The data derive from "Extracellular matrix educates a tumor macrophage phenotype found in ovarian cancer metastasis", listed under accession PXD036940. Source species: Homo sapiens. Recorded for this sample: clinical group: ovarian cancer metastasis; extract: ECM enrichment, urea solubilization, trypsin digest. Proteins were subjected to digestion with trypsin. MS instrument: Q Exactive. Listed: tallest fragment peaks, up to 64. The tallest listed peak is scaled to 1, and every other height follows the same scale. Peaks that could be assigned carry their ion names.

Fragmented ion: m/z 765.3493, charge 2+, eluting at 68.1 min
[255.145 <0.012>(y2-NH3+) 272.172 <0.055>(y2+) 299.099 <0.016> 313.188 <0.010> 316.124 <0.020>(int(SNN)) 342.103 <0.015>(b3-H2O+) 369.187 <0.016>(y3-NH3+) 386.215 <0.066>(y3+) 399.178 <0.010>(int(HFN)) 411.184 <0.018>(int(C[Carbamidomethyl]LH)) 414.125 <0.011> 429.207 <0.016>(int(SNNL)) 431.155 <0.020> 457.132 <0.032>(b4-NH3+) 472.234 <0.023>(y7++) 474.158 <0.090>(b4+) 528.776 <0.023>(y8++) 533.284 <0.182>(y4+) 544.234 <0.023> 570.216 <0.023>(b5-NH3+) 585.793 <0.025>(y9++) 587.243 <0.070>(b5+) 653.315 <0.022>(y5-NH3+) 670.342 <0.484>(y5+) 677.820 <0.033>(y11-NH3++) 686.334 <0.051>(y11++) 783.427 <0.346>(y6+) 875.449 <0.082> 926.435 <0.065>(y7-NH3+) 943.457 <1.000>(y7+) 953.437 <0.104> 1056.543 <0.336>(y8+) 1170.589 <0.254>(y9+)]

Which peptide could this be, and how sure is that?
* [Carbamyl]-DSNNLC[Carbamidomethyl]LHFNPR (85%)

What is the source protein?
Galectin-1 (LGALS1, P09382), residues 38 to 49.

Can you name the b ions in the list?
b4 and b5.

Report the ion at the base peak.
The identity of the m/z 943.457 peak is y7+: the last 7 residues (CLHFNPR), charge 1+.